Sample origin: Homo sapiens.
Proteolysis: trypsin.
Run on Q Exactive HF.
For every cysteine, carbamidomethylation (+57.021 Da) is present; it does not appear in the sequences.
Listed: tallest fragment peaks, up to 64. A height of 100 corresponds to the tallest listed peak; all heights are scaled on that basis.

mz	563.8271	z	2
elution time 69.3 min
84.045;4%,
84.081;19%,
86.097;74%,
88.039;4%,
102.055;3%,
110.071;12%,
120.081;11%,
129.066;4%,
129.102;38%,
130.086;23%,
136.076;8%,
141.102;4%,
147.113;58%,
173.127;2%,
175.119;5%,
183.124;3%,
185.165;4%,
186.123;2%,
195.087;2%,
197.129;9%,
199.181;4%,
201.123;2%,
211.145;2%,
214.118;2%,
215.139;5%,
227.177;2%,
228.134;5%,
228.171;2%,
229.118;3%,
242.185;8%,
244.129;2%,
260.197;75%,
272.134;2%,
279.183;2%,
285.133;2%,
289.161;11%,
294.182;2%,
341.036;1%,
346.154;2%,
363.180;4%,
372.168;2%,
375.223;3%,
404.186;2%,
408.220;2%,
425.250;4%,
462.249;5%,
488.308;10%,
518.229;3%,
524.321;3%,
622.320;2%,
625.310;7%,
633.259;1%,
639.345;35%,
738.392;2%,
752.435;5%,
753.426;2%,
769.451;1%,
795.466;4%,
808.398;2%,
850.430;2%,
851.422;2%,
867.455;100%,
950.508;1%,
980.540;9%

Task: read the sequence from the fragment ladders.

For precursor m/z 563.8271 and charge 2+: neutral mass 1125.640 Da.

y series, read from the C-terminus, beginning at water plus a proton (19.018):
y1 147.113: +128.095 = K
y2 260.197: +113.084 = L/I
y3 375.223: +115.026 = D
y4 488.308: +113.085 = L/I
Delta mass, final y ion to intact peptide (MH+): 638.34 = a stretch that the mass alone does not identify

b series, N-terminal end first, starting from the mass of a proton (1.007):
b1 183.124: +182.117 = R with the terminal +26.02
b3 425.250: +242.126 = maybe E + L/I, or K + N; order not shown
b4 524.321: +99.071 = V
b5 639.345: +115.024 = D
b6 752.435: +113.090 = L/I
b7 867.455: +115.020 = D
b8 980.540: +113.085 = L/I
MH+ minus water minus the last b ion: 128.10 = K

These steps get as far as [Delta:H(2)C(2)]-R{242.126}VDLDLK, leaving the gaps open. L is written for L/I.

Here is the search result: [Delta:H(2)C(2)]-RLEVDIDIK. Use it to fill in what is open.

LE accounts for the 242.126 gap (calc. 242.127).
Total: 1125.639 Da calculated, 1125.640 Da from the precursor.

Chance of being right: 85%
Fragment ions: 84.045 imm(E-H2O) | 84.081 imm(K-NH3) | 86.097 imm(L/I) | 88.039 imm(D) | 102.055 imm(E) | 129.102 y1-H2O+ | 130.086 y1-NH3+ | 147.113 y1+ | 183.124 b1+ | 201.123 EV-CO internal | 229.118 EV internal | 242.185 y2-H2O+ | 260.197 y2+ | 279.183 b2-NH3+ | 375.223 y3+ | 408.220 b3-NH3+ | 425.250 b3+ | 488.308 y4+ | 524.321 b4+ | 622.320 b5-NH3+ | 639.345 b5+ | 752.435 b6+ | 850.430 b7-NH3+ | 867.455 b7+ | 980.540 b8+